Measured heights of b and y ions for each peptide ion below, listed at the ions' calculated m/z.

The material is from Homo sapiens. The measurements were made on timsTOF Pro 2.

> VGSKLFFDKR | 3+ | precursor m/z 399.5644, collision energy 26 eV
303.2139 100 (y2+);
356.6925 42 (y5++);
477.2820 59 (y7++);
485.3082 10 (b5+);
549.3087 51 (y9++);
565.3093 55 (y4+);
712.3777 86 (y5+);
825.4617 38 (y6+);
953.5567 19 (y7+);
1040.5887 22 (y8+)

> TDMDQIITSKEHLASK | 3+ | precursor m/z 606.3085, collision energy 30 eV
217.0819 76 (b2+);
463.1493 33 (b4+);
500.7747 14 (y9++);
555.3250 17 (y5+);
557.3168 94 (y10++);
613.8588 40 (y11++);
704.2920 34 (b6+);
735.4016 63 (y13++);
800.9218 64 (y14++);
812.4625 33 (y7+);
858.4352 100 (y15++);
899.4945 16 (y8+);
1000.5422 59 (y9+);
1113.6262 19 (y10+)

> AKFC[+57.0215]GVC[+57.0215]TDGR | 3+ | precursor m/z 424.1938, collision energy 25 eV
232.1404 11 (y2+);
304.6265 49 (y5++);
347.1674 71 (y3+);
448.2150 100 (y4+);
462.6867 23 (y8++);
564.2599 55 (b5+);
608.2457 87 (y5+);
663.3283 32 (b6+);
707.3141 58 (y6+);
764.3356 10 (y7+)

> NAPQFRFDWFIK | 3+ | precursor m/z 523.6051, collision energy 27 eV
260.1969 15 (y2+);
407.2653 66 (y3+);
411.1987 100 (b4+);
579.8083 81 (y8++);
593.3446 51 (y4+);
643.8376 15 (y9++);
692.3641 37 (y10++);
855.4399 81 (y6+)

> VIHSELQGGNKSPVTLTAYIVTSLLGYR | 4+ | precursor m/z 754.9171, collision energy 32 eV
338.1823 22 (y2+);
350.2187 79 (b3+);
395.2037 100 (y3+);
508.2878 78 (y4+);
518.2645 58 (b10++);
566.2933 45 (b5+);
582.3120 70 (b11++);
621.3719 60 (y5+);
625.8280 9 (b12++);
674.3544 8 (b13++);
679.3774 8 (b6+);
708.4039 48 (y6+);
723.8886 24 (b14++);
774.4125 41 (b15++);
807.4359 31 (b7+);
809.4516 70 (y7+);
830.9545 8 (b16++);
881.4783 38 (b17++);
908.5200 23 (y8+);
916.9969 66 (b18++);
927.5222 38 (y17++);
998.5286 70 (b19++);
1021.6041 8 (y9+);
1055.0706 70 (b20++);
1104.6047 34 (b21++);
1105.6127 9 (y21++);
1163.6167 8 (b11+);
1184.6674 8 (y10+);
1198.6447 19 (b23++);
1255.7045 29 (y11+);
1356.7522 10 (y12+)

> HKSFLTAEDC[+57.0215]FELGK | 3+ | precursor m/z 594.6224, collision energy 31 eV
266.1612 33 (b2+);
317.2183 27 (y3+);
357.7003 46 (b6++);
446.2609 43 (y4+);
500.2616 26 (b4+);
515.2536 40 (b9++);
534.7369 66 (y9++);
593.3293 65 (y5+);
613.3456 48 (b5+);
714.3933 10 (b6+);
753.3600 45 (y6+);
785.4305 43 (b7+);
868.3869 100 (y7+);
997.4295 77 (y8+);
1029.5000 58 (b9+);
1068.4667 58 (y9+);
1169.5143 10 (y10+)

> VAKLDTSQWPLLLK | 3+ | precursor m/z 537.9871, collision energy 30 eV
260.1969 51 (y2+);
292.2125 70 (y5++);
299.2078 14 (b3+);
373.2809 43 (y3+);
412.2918 100 (b4+);
527.3188 13 (b5+);
583.4178 66 (y5+);
628.3665 55 (b6+);
715.3985 79 (b7+);
733.4243 13 (b13++);
769.4971 14 (y6+);
843.4570 30 (b8+);
897.5557 46 (y7+)

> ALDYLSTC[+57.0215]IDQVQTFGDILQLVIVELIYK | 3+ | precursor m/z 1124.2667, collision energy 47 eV
300.1554 63 (b3+);
536.3442 23 (y4+);
576.3028 58 (b5+);
665.3868 58 (y5+);
764.4553 88 (y6+);
877.5393 40 (y7+);
1089.6918 28 (y9+);
1217.7504 100 (y10+);
1379.6511 26 (b12+);
1615.9669 60 (y14+)

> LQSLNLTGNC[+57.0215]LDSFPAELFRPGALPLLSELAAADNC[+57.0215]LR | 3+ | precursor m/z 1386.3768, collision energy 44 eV
329.1819 70 (b3+);
556.3090 57 (b5+);
748.3406 75 (y6+);
770.4407 100 (b7+);
940.9986 43 (y18++);
1214.6198 49 (b11+);
1297.6917 83 (y24++);
1528.7974 53 (y28++)

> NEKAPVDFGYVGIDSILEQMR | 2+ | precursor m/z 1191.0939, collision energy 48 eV
372.1878 17 (b3+);
443.2249 75 (b4+);
563.2606 33 (y4+);
754.3730 100 (b7+);
876.4608 16 (y7+);
991.4877 36 (y8+);
1121.5262 41 (b10+);
1220.5946 35 (b11+);
1505.7271 19 (b14+);
1627.8148 16 (y14+)

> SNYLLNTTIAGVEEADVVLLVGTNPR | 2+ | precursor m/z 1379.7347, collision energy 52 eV
272.1717 66 (y2+);
386.2146 38 (y3+);
478.2296 71 (b4+);
544.2838 45 (y5+);
591.3137 20 (b5+);
643.3522 20 (y6+);
756.4363 18 (y7+);
869.5203 68 (y8+);
907.4520 100 (b8+);
968.5887 23 (y9+);
1020.5360 66 (b9+);
1067.6571 86 (y10+);
1091.5731 20 (b10+);
1247.6631 46 (b12+);
1253.7212 23 (y12+);
1505.7482 39 (b14+);
1667.8962 39 (y16+)

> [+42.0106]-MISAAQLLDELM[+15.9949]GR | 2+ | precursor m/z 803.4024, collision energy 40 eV
445.2115 62 (b4+);
516.2487 33 (b5+);
621.3025 34 (y5+);
736.3294 20 (y6+);
757.3913 62 (b7+);
849.4135 100 (y7+);
962.4976 75 (y8+);
1090.5562 18 (y9+);
1161.5933 41 (y10+);
1319.6624 20 (y12+)

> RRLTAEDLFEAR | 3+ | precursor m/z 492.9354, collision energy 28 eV
246.1561 34 (y2+);
364.2141 35 (b6++);
375.1987 53 (y3+);
421.7276 100 (b7++);
478.2696 54 (b8++);
522.2671 37 (y4+);
551.8038 36 (b9++);
616.3251 29 (b10++);
635.3511 33 (y5+);
651.8437 18 (b11++);
750.3781 6 (y6+);
879.4207 18 (y7+)

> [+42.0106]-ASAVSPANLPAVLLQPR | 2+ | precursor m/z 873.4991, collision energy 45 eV
272.1241 100 (b3+);
272.1717 46 (y2+);
371.1925 63 (b4+);
400.2303 40 (y3+);
458.2245 64 (b5+);
513.3143 31 (y4+);
626.3984 29 (y5+);
725.4669 13 (y6+);
796.5040 24 (y7+);
853.4414 24 (b9+);
893.5567 57 (y8+);
1006.6408 23 (y9+);
1120.6837 12 (y10+);
1191.7208 12 (y11+);
1288.7736 71 (y12+);
1375.8057 67 (y13+)